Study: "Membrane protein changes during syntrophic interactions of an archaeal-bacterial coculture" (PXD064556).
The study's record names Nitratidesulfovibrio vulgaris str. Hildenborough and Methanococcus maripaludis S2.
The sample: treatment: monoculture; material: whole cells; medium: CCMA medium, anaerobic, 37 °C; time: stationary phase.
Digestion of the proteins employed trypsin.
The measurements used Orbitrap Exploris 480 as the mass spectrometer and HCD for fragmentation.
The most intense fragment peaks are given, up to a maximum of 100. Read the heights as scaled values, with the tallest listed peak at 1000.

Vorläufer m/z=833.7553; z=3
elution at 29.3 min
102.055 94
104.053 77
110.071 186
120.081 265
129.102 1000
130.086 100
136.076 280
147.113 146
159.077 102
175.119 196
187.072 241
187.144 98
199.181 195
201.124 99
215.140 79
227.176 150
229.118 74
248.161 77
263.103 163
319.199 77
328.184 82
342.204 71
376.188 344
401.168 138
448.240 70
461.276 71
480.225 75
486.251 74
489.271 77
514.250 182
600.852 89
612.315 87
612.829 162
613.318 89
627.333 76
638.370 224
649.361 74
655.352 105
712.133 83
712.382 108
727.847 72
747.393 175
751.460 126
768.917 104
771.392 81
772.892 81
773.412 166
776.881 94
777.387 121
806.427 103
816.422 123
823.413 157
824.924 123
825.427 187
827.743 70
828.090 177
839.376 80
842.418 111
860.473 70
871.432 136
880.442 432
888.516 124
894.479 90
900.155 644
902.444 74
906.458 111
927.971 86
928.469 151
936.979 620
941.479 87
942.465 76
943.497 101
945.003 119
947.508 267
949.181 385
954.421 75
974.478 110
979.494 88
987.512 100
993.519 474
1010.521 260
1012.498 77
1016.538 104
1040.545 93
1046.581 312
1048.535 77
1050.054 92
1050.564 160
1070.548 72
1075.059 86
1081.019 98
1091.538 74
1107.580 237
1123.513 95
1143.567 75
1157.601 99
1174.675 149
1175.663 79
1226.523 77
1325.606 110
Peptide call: MGYKMEVDGTNVKVSIGEIEATK
Chance of being right: 0.99
Alternatives: none
PTMs: none
Theoretical neutral mass: 2498.2397 Da
Mass error: +1.8 ppm
Share of listed intensity explained: 28%
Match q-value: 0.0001
Source protein: UPF0033 domain-containing protein (MMP1634, Q6LWS2)
Taxon: Methanococcus maripaludis
Observed mass: 2498.244 Da
Order taken from the database: M1-K4, E6-V7, G9-N11, G17-I19
Peaks accounted for:
ion	m/z
imm(E)	102.055
imm(M)	104.053
y1-H2O	129.102
y1-NH3	130.086
imm(Y)	136.076
y1	147.113
y2	248.161
y3	319.199
y4	448.240
b4	480.225
y7	747.393
b14^2+	776.881
b14^2+ isotope	777.387
parent-H2O^3+	827.743
parent-NH3^3+	828.090
b7	839.376
y8	860.473
y18^2+	945.003
y9	947.508
b8	954.421
y19^2+	1010.521
y10	1046.581
y11	1174.675
b11	1226.523
b12	1325.606